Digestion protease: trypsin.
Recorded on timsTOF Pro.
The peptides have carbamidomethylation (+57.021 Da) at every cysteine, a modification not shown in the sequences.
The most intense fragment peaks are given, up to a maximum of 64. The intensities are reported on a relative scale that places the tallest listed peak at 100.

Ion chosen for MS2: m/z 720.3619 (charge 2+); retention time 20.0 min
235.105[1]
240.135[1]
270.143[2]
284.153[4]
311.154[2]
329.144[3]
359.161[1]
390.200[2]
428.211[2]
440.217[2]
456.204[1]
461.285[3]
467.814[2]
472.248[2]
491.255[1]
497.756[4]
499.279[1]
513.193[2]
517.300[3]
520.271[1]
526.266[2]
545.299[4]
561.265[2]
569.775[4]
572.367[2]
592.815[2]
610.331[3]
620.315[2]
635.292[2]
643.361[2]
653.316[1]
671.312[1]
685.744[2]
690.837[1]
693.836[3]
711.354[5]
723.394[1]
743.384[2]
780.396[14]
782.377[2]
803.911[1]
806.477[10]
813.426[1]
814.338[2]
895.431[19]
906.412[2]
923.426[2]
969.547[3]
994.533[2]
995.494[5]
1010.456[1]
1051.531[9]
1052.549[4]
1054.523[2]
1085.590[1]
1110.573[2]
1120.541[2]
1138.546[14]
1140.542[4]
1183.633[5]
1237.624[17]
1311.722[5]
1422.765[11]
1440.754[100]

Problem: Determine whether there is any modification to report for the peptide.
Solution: None.

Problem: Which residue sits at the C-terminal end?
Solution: Lysine, i.e. K.

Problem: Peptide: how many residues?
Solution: 14 residues in total.

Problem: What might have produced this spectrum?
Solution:
- TTVSGVDGFDGTRK, high

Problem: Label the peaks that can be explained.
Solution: [(359.161, "internal SGVD"), (428.211, "b5-H2O"), (461.285, "y4"), (497.756, "y9^2"), (517.300, "a6"), (526.266, "y10^2"), (545.299, "b6"), (561.265, "y11-NH3^2"), (569.775, "y11^2"), (711.354, "precursor-H2O^2"), (723.394, "y6"), (780.396, "y7"), (895.431, "y8"), (1051.531, "y10"), (1120.541, "y11-H2O"), (1138.546, "y11"), (1237.624, "y12")]